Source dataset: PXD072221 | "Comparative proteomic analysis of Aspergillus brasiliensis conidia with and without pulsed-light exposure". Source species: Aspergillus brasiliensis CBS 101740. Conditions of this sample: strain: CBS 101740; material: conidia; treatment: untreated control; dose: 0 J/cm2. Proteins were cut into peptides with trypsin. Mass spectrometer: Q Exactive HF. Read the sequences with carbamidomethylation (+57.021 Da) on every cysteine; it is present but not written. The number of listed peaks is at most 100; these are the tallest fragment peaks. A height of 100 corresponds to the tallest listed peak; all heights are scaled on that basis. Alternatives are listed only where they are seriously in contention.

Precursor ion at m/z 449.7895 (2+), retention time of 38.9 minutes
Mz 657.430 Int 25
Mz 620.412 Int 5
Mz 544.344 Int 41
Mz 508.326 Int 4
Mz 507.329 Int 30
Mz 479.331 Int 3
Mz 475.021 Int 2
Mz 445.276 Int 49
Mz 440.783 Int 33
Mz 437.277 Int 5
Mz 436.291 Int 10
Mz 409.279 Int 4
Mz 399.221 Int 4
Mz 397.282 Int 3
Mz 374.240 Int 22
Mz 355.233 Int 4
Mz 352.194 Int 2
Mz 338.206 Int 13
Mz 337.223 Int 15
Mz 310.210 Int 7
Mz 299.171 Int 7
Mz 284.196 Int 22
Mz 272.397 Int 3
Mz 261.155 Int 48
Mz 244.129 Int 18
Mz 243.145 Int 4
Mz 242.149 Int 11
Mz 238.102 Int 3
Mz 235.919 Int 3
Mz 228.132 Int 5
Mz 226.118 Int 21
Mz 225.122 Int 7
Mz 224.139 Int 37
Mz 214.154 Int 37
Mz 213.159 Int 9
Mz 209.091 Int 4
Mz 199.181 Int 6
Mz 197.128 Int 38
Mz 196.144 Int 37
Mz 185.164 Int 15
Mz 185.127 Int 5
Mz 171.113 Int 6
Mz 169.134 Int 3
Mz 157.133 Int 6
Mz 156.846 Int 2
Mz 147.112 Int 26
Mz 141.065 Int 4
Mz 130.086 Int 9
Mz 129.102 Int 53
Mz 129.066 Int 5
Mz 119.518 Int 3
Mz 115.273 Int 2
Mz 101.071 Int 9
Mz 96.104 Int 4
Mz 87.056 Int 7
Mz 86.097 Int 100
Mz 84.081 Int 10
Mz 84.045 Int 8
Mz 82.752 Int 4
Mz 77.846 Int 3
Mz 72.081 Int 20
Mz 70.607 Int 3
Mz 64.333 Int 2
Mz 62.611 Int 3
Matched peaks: 86.097 L/I immonium | 129.102 y1-H2O | 445.276 y4 | 261.155 y2 | 544.344 y5 | 224.139 b2-H2O | 214.154 a2 | 440.783 parent-H2O++ | 507.329 b5-H2O | 147.112 y1 | 657.430 y6 | 284.196 internal IVA | 374.240 y3 | 72.081 V immonium | 244.129 y2-NH3 | 337.223 b3-H2O | 185.164 internal IV-CO | 338.206 b3-NH3 | 242.149 b2 | 436.291 b4-H2O | 84.081 K-NH3 immonium | 130.086 y1-NH3 | 213.159 internal IV | 101.071 a1 | 84.045 Q-NH3 immonium | 225.122 b2-NH3 | 87.056 N immonium | 299.171 internal ALN | 171.113 internal VA | 157.133 internal AL-CO | 620.412 b6-H2O | 437.277 b4-NH3 | 228.132 internal LN | 185.127 internal AL | 243.145 y2-H2O | 355.233 b3 | 397.282 internal LIVA
Top hit: QLIVALNK - confident, 99%
Modifications: none
Theoretical neutral mass: 897.5648 Da
Error: -0.3 ppm
Protein match: Elongation factor 1-alpha (ASPBRDRAFT_180763, A0A1L9UG37)
Species: Aspergillus brasiliensis
Precursor neutral mass: 897.564 Da
Stretches of unproven order: Q1-L2